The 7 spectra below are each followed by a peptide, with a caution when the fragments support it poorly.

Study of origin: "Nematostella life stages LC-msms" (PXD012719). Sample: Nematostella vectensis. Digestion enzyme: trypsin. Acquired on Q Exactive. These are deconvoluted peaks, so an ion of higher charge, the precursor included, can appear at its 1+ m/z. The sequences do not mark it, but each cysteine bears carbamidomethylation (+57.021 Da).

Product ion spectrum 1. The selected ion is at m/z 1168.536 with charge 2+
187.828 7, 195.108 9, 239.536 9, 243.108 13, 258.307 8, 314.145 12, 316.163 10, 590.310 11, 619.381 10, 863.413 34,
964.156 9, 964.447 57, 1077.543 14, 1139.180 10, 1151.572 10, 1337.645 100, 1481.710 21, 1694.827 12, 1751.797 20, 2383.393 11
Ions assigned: y5 at 590.31 | y8 +SAD at 863.41 | y9 +T at 964.45 | y10 +I at 1077.54 | y12 +PY at 1337.65 | y14 +GS at 1481.71 | b3 +GAN at 243.11 | b4 +A at 314.15
Peptide: GANANGTGPDGSPYITSADNSEIK
Certainty: 90%
Runners-up: none close
Calculated monoisotopic mass: 2335.0564 Da
Source protein: Myotrophin (NEMVEDRAFT_v1g241764, A7RZH7)
Taxon: Nematostella vectensis
Neutral mass: 2335.057 Da

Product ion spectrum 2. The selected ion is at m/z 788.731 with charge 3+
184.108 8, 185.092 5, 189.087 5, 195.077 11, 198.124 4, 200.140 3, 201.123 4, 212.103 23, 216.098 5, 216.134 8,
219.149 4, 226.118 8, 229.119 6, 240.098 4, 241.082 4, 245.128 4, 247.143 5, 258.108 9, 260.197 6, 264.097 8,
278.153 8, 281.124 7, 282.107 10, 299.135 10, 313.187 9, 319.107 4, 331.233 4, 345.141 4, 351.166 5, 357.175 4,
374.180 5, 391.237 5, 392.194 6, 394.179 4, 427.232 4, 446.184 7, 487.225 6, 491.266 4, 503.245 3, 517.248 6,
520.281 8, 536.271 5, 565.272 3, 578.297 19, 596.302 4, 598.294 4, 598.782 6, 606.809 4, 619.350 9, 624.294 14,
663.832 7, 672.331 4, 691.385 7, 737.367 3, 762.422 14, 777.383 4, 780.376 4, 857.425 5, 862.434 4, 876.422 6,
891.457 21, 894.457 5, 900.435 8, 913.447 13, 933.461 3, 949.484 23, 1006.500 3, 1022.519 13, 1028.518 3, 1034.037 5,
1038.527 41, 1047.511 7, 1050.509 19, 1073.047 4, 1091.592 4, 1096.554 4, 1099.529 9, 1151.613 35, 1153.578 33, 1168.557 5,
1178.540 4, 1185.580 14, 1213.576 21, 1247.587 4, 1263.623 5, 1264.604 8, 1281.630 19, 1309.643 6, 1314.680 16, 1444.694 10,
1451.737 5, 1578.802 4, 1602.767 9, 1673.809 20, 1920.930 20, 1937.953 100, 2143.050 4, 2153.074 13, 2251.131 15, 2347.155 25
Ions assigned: y2 +IK at 260.20 | y3 +A at 331.23 | y4 +C at 491.27 | y5 +S at 578.30 | y6 +I at 691.39 | y7 +A at 762.42 | y8 +E at 891.46 | y9 +F at 1038.53 | y10 +L at 1151.61 | y11 +Y at 1314.68 | y12 +H at 1451.74 | y16 at 1937.95 | y18 +SK at 2153.07 | b2 +NP at 212.10 | b3 +S at 299.14 | b4 +K at 427.23 | b8 at 913.45 | b9 +H at 1050.51 | b10 +Y at 1213.58 | b11++ +L at 663.83 | b12++ +F at 737.37 | b13 +E at 1602.77 | b14 +A at 1673.81 | y16-NH3 at 1920.93 | b2-NH3 at 195.08 | b3-H2O at 281.12 | b3-NH3 at 282.11 | b9-NH3++ at 517.25 | b10-NH3++ at 598.78 | b11-NH3 at 1309.64 | a2 at 184.11 | a9 at 1022.52 | a10 at 1185.58 | int. PS at 185.09 | int. PQ-CO at 198.12 | int. IS at 201.12 | int. SK at 216.13 | int. PQ at 226.12 | int. PSK at 313.19 | int. SCA at 319.11
Peptide: NPSKPQFNHYLFEAISCAIK
Certainty: 99%
Runners-up: none close
Calculated monoisotopic mass: 2363.1732 Da
Source protein: Exportin-2 (NEMVEDRAFT_v1g185581, A7S4K7)
Taxon: Nematostella vectensis
Neutral mass: 2363.171 Da

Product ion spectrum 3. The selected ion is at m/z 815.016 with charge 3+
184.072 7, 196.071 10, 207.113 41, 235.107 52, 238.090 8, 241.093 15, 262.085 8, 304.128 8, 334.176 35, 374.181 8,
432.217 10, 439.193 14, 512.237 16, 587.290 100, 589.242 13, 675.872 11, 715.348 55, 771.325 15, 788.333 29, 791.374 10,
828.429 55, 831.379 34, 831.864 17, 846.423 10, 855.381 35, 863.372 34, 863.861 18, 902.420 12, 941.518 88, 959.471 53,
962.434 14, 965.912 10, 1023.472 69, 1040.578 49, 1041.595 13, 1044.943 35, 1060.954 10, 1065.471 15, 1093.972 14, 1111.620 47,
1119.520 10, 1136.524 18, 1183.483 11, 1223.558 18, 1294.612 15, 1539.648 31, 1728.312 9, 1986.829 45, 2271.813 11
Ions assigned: y7 at 855.38 | y9 +PA at 1023.47 | y9++ at 512.24 | y10 +C at 1183.48 | y14 at 1539.65 | y15++ +W at 863.37 | y18 +GGF at 1986.83 | y9-CH4SO at 959.47 | b3-H2O at 184.07 | b4-H2O at 241.09 | b6-H2O at 439.19
Peptide: GGSGPTGGFWGGQNCPAGM(ox)TSCRK
Certainty: 90%
Runners-up: none close
Calculated monoisotopic mass: 2442.0263 Da
Source protein: N.vectensis toxin 7 (P0DQR3)
Taxon: Nematostella vectensis
Neutral mass: 2442.026 Da

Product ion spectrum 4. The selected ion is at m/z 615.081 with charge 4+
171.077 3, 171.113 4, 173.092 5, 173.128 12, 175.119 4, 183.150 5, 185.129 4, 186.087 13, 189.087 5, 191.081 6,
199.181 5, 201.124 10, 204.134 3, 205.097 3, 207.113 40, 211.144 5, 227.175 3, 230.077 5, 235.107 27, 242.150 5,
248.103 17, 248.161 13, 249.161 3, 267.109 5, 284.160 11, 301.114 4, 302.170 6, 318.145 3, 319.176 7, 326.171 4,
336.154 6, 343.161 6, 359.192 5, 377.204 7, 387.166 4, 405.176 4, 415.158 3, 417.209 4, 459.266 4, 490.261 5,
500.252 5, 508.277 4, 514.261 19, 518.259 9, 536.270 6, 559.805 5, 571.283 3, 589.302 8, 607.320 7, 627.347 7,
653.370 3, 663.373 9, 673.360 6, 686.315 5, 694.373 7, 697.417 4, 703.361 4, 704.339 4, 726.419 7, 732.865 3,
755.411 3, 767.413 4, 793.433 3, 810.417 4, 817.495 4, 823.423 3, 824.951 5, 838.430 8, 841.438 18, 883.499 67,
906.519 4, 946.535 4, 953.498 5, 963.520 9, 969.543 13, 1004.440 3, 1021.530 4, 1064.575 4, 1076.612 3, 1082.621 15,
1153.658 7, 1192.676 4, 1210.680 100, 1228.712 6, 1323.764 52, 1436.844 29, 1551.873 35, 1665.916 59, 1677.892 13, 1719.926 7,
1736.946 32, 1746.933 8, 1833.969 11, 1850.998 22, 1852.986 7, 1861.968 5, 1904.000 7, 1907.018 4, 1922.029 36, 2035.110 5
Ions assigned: y2 +TK at 248.16 | y3 +E at 377.20 | y4 +H at 514.26 | y5 +I at 627.35 | y6 +V at 726.42 | y7 +D at 841.44 | y8 +K at 969.54 | y9 +L at 1082.62 | y10 +A at 1153.66 | y11 +G at 1210.68 | y12 +I at 1323.76 | y13 +L at 1436.84 | y14 +D at 1551.87 | y15 +N at 1665.92 | y16 +A at 1736.95 | y17 +N at 1851.00 | y18 +A at 1922.03 | y19 +L at 2035.11 | b2 +YA at 235.11 | b3 +T at 336.15 | b5 +SL at 536.27 | b20+++ at 694.37 | y3-H2O at 359.19 | y7-H2O at 823.42 | y11-H2O at 1192.68 | y15-NH3++ at 824.95 | y16-NH3 at 1719.93 | y17-NH3 at 1833.97 | b3-H2O at 318.15 | b4-H2O at 405.18 | b5-H2O at 518.26 | b6-H2O at 589.30 | b10-NH3 at 1004.44 | b19-H2O++ at 963.52 | a2 at 207.11 | a5 at 508.28 | int. TS-H2O at 171.08 | int. IG at 171.11 | int. AT at 173.09 | int. SL-CO at 173.13 | int. LA at 185.13 | int. AN at 186.09 | int. TS at 189.09 | int. LI-CO at 199.18 | int. SL at 201.12 | int. LI at 227.18 | int. ND at 230.08 | int. IGA at 242.15 | int. HE at 267.11 | int. TSL-H2O at 284.16 | int. AND at 301.11 | int. TSL at 302.17 | int. NDL at 343.16 | int. NAND at 415.16
Peptide: YATSLANANDLIGALKDVIHETK
Certainty: 99%
Runners-up: none close
Calculated monoisotopic mass: 2456.2911 Da
Source protein: Phosphoacetylglucosamine mutase (NEMVEDRAFT_v1g242391, A7S2H7)
Taxon: Nematostella vectensis
Neutral mass: 2456.295 Da

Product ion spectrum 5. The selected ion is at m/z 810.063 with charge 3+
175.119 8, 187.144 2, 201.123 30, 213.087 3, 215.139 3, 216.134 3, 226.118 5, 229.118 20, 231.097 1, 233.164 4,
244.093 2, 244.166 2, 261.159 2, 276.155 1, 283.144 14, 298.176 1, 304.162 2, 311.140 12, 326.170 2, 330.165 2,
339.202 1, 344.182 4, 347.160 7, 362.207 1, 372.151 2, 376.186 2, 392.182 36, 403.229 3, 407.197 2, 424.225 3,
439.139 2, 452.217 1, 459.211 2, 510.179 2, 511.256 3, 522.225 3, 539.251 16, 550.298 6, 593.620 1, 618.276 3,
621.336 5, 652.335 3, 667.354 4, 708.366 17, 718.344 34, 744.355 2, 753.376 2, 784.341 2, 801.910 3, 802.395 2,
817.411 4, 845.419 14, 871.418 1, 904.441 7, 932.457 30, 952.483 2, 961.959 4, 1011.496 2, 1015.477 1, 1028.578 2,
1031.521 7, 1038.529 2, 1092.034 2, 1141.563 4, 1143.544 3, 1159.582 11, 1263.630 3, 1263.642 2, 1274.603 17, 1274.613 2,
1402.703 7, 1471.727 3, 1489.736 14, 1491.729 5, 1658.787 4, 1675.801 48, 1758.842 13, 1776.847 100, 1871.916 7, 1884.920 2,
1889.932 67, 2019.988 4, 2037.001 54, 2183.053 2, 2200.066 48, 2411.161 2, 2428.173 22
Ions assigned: y1 +R at 175.12 | y2 +E at 304.16 | y3 +V at 403.23 | y4 +F at 550.30 | y5 +A at 621.34 | y6 +S at 708.37 | y7 +H at 845.42 | y8 +S at 932.46 | y9 +V at 1031.52 | y10 +Q at 1159.58 | y11 +D at 1274.61 | y12 +K at 1402.70 | y13 +S at 1489.74 | y15 +GE at 1675.80 | y16 +T at 1776.85 | y17 +I at 1889.93 | y18 +F at 2037.00 | y19 +Y at 2200.07 | b2 +DI at 229.12 | b3 +Y at 392.18 | b4 +F at 539.25 | b5 +I at 652.34 | b6 +T at 753.38 | y10-H2O at 1141.56 | y13-H2O at 1471.73 | y15-NH3 at 1658.79 | y16-H2O at 1758.84 | y17-H2O at 1871.92 | y18-NH3 at 2019.99 | y19-NH3 at 2183.05 | a2 at 201.12 | a4 at 511.26 | parent at 2428.17 | int. IT-CO at 187.14 | int. IT at 215.14 | int. SK at 216.13 | int. FI-CO at 233.16 | int. DQ at 244.09 | int. FI at 261.16 | int. YF-CO at 283.14 | int. YF at 311.14 | int. FIT at 362.21 | int. FVE at 376.19 | int. IYF at 424.23
Peptide: DIYFITGESKDQVSHSAFVER
Certainty: 99%
Runners-up: none close
Calculated monoisotopic mass: 2427.1707 Da
Neutral mass: 2427.167 Da

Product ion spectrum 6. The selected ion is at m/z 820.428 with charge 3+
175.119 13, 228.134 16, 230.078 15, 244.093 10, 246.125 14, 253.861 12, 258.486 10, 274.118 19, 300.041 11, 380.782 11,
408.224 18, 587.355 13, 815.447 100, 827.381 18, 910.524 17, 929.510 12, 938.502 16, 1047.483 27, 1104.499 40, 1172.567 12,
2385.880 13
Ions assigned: y1 +R at 175.12 | y5 at 587.36 | y7 +PM at 815.45 | y7++ at 408.22 | b2 +SW at 274.12 | y8-H2O at 910.52 | a2 at 246.13 | int. LN at 228.13
Peptide: SWFADPSDTALLNLLPMLDALR
Certainty: 60%
Runners-up: none close
Neutral mass: 2458.262 Da

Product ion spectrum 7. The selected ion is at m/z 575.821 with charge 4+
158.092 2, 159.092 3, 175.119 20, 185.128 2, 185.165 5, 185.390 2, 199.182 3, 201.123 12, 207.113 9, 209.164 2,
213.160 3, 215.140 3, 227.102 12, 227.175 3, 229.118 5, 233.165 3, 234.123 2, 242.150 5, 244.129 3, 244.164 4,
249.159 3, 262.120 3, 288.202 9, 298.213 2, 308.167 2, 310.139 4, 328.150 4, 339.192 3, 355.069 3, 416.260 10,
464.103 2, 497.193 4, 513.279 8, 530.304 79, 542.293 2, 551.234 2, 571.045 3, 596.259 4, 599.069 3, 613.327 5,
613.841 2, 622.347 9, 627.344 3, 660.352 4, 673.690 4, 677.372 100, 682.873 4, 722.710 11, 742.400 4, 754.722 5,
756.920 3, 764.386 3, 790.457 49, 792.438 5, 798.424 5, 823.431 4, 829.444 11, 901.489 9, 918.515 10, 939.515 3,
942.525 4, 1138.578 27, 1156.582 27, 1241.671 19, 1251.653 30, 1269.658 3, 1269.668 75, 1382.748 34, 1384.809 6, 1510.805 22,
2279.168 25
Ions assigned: y1 +R at 175.12 | y2 +L at 288.20 | y3 +Q at 416.26 | y4 +N at 530.30 | y5 +F at 677.37 | y5++ at 339.19 | y6 +L at 790.46 | y7 +Q at 918.52 | b7 at 742.40 | b8 +S at 829.44 | b11 +PET at 1156.58 | b12 +I at 1269.67 | b13 +L at 1382.75 | b14 +Q at 1510.81 | y1-NH3 at 158.09 | y4-NH3 at 513.28 | y5-NH3 at 660.35 | y7-NH3 at 901.49 | b11-H2O at 1138.58 | b12-H2O at 1251.65 | b13-H2O++ at 682.87 | a12 at 1241.67 | int. IL-CO at 199.18 | int. LS at 201.12 | int. TI at 215.14 | int. PE at 227.10 | int. IL at 227.18 | int. FN-CO at 234.12 | int. LQ at 242.15 | int. DK at 244.13 | int. FN at 262.12 | int. PET-H2O at 310.14 | int. PET at 328.15
Peptide: AADKDKLSPETILQLFNQLR
Certainty: 99%
Runners-up: none close
Calculated monoisotopic mass: 2299.2536 Da
Source protein: Prefoldin subunit 2 (NEMVEDRAFT_v1g148111, A7T6Q6)
Taxon: Nematostella vectensis
Neutral mass: 2299.255 Da